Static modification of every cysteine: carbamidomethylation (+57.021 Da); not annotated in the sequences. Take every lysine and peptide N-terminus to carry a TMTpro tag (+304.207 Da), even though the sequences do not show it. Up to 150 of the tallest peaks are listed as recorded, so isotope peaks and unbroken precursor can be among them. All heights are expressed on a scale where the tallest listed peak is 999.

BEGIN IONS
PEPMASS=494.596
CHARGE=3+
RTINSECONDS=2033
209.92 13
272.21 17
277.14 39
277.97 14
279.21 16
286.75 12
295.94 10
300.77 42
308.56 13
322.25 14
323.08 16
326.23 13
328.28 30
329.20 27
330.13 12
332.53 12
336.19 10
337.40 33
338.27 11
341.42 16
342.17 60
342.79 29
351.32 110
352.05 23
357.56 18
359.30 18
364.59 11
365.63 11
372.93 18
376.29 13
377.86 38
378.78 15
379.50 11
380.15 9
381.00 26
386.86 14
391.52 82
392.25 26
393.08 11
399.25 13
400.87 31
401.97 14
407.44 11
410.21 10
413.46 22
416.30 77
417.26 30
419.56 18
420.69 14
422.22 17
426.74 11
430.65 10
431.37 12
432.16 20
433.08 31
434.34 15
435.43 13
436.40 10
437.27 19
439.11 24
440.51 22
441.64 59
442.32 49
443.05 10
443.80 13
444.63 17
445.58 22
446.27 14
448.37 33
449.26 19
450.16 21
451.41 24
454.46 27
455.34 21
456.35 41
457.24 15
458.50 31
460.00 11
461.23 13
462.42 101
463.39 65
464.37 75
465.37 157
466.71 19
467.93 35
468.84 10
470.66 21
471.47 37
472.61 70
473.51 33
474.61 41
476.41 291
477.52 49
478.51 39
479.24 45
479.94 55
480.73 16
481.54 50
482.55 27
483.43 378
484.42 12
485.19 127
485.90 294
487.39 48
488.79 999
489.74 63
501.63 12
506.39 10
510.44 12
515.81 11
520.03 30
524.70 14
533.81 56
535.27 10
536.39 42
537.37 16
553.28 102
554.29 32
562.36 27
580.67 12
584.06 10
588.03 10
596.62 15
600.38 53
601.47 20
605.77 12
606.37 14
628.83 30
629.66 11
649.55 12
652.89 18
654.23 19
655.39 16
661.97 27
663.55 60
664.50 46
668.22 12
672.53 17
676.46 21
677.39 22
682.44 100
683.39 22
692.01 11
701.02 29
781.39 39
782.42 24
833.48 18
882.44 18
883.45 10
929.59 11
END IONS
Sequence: SAHTVEHGSPR
P(correct): 0.99
Cleavages seen: 5 of 10; Measured neutral mass: 1480.766 Da; Order not fixed by the main ion series: S1-H3, G8-R11
Ions assigned: y4 = 416.30 | y5 = 553.28 | y6 = 682.44 | y7 = 781.39 | y7++ = 391.52 | b3 = 600.38 | b4++ = 351.32 | b6++ = 465.37 | prec-H2O+++ = 488.79 | y4 isotope = 417.26 | y5 isotope = 554.29 | b3 isotope = 601.47 | y7 isotope = 782.42

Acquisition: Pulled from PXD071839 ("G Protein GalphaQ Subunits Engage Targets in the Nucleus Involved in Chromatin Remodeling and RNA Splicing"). The sample derives from Homo sapiens. Proximity labeling screen to identify signaling partners of the G protein alpha subunit Galphaq in HEK293A cells using TurboID fused to wild-type or constitutively active (Q209L) Galphaq, with a plasma membrane-targeted TurboID-CaaX as a non-specific control, each in triplicate. Biotinylated proteins were captured by streptavidin and quantified by TMT10plex multiplexed LC-MS/MS. The protease here was trypsin. Instrument and fragmentation method: Orbitrap Fusion, CID. Low-resolution MS/MS; allow 0.5 m/z on fragment masses.